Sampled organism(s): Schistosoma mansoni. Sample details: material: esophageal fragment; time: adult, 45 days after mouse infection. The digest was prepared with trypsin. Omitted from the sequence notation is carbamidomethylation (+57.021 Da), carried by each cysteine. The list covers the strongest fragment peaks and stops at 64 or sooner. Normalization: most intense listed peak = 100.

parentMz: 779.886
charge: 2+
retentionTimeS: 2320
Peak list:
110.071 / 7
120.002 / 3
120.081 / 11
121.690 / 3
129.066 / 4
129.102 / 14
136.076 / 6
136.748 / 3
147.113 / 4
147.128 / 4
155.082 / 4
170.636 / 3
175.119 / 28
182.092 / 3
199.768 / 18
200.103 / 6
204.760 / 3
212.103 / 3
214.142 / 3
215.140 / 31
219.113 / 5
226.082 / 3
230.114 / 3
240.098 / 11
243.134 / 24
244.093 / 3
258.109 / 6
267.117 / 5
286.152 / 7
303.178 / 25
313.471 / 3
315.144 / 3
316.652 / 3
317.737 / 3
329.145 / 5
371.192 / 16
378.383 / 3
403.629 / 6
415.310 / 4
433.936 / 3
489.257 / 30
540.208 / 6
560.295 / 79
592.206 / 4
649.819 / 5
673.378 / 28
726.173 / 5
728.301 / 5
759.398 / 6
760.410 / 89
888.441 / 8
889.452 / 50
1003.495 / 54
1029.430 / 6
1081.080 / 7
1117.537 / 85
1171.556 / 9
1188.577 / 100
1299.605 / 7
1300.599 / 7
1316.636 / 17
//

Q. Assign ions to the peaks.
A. y1 = 175.119 | y2 = 303.178 | y3 = 489.257 | y4 = 560.295 | y5 = 673.378 | y6 = 760.410 | y7 = 889.452 | y8 = 1003.495 | y9 = 1117.537 | y10 = 1188.577 | y11 = 1316.636 | b2 = 243.134 | b3 = 371.192 | y2-NH3 = 286.152 | y10-NH3 = 1171.556 | y11-NH3 = 1299.605 | y11-H2O++ = 649.819 | a2 = 215.140 | int. QA = 200.103 | int. NE-H2O = 226.082 | int. EQ-CO = 230.114 | int. EQ-H2O = 240.098 | int. NE = 244.093 | int. EQ = 258.109 | int. WQ = 315.144 | int. EQA = 329.145 | y11-NH3 13C = 1300.599

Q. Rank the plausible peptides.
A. LEQANNESIAWQR
Probability: 99%

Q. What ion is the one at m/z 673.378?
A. The peak at m/z 673.378 is the ion y5, which here means the last 5 residues (IAWQR), charge 1+.